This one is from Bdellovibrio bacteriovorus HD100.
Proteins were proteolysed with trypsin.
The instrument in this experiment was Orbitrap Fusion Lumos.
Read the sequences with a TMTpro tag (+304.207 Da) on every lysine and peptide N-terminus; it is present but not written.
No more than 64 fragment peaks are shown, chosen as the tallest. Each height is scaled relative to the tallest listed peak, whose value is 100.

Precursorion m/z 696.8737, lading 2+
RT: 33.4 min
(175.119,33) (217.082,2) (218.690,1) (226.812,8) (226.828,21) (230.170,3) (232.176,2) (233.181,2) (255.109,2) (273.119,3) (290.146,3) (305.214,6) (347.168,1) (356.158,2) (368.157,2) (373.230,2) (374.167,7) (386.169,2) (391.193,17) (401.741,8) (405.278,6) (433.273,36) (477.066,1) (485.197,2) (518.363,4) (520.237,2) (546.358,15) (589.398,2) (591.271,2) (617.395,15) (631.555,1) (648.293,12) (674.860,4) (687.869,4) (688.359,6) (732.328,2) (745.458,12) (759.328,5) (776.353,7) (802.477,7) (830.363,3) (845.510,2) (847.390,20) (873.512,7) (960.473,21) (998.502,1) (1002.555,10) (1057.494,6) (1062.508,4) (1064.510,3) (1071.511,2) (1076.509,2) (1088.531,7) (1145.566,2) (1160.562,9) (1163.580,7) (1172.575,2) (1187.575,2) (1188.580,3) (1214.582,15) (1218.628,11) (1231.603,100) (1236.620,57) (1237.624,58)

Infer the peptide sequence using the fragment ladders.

The 2+ precursor ion, m/z 696.8737, has neutral mass 1391.733 Da.

y series read C-terminus first; origin at water plus a proton (19.018):
y1 175.119: +156.101 = R
y2 290.146: +115.027 = D
y3 391.193: +101.047 = T
y4 520.237: +129.044 = E
y5 591.271: +71.034 = A
y6 648.293: +57.022 = G
y7 776.353: +128.060 = Q
y8 847.390: +71.037 = A
y9 960.473: +113.083 = L/I
Subtract the last y ion from the whole peptide (MH+): 432.27 = Q with the terminal +304.21

b-ion ladder, read starting at the N-terminus, from a single proton (1.007):
b1 433.273: +432.266 = Q with the terminal +304.21
b2 546.358: +113.085 = L/I
b3 617.395: +71.037 = A
b4 745.458: +128.063 = Q
b5 802.477: +57.019 = G
b6 873.512: +71.035 = A
b7 1002.555: +129.043 = E
b9 1218.628: +216.073 = a gap that may be D + T, or E + S (this step gives no order)
From: last b ion; to: whole peptide (MH+ - H2O); difference: 156.10 = R

The peptide in the match is QIAQGAETDR, at 1391.733 Da by calculation. Telling L from I takes more than these masses.

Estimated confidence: almost certain
Ions assigned: 175.119 y1, 290.146 y2, 391.193 y3, 520.237 y4, 591.271 y5, 648.293 y6, 776.353 y7, 847.390 y8, 960.473 y9, 433.273 b1, 546.358 b2, 617.395 b3, 745.458 b4, 802.477 b5, 873.512 b6, 1002.555 b7, 1218.628 b9, 273.119 y2-NH3, 374.167 y3-NH3, 759.328 y7-NH3, 830.363 y8-NH3, 405.278 a1, 518.363 a2, 589.398 a3, 687.869 parent-H2O++, 688.359 parent-NH3++, 217.082 int TD, 386.169 int QGAE, 305.214 whole tag